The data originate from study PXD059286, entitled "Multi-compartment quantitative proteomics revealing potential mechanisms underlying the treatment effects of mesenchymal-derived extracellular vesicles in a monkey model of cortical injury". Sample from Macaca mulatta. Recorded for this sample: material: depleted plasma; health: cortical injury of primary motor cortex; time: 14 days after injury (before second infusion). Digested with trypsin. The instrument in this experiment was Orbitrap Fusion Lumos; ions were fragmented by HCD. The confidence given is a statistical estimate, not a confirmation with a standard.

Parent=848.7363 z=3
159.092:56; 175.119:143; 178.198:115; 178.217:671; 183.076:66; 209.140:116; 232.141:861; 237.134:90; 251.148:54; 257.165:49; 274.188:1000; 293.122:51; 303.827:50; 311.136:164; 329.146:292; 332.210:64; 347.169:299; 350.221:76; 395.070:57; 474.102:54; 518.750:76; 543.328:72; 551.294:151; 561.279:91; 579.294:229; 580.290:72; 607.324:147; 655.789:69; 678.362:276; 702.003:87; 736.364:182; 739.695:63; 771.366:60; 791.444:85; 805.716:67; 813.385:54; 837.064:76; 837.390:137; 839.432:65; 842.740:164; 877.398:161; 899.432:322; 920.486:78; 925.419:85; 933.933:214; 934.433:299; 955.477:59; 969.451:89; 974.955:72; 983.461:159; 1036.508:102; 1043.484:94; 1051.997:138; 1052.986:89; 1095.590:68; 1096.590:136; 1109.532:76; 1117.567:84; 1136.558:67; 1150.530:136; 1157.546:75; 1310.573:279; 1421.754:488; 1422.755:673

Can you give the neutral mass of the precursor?
The neutral mass is 2543.187 Da, from (m/z − 1.00728) × 3.

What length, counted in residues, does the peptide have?
It has 21 residues.

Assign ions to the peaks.
| m/z | ion |
|---|---|
| 175.119 | y1 |
| 232.141 | y2 |
| 347.169 | y3 |
| 607.324 | y5 |
| 736.364 | y6 |
| 899.432 | y7 |
| 1036.508 | y8 |
| 518.750 | y8 2+ |
| 1150.530 | y9 |
| 1310.573 | y10 |
| 655.789 | y10 2+ |
| 877.398 | y14 2+ |
| 933.933 | y15 2+ |
| 983.461 | y16 2+ |
| 1051.997 | y17 2+ |
| 329.146 | b3 |
| 579.294 | b5 |
| 678.362 | b6 |
| 791.444 | b7 |
| 920.486 | b8 |
| 969.451 | b16 2+ |
| 925.419 | y15-NH3 2+ |
| 974.955 | y16-NH3 2+ |
| 1043.484 | y17-NH3 2+ |
| 183.076 | b2-H2O |
| 311.136 | b3-H2O |
| 561.279 | b5-H2O |
| 1117.567 | b10-H2O |
| 551.294 | a5 |
| 842.740 | precursor-H2O 3+ |
| 209.140 | internal HV-CO |
| 237.134 | internal HV |
| 350.221 | internal LHV |
| 934.433 | y15 2+ M+1 |

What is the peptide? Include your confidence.
EAQLHVIENTVC(cam)NHYEFLN(deam)GR (near certain)

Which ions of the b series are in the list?
b3, b5, b6, b7, b8 and b16.

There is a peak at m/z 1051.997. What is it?
The signal at m/z 1051.997 corresponds to y17 2+, namely the last 17 residues (HVIENTVCNHYEFLNGR), charge 2+.

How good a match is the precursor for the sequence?
Expected m/z 848.7361; deviation +0.3 ppm.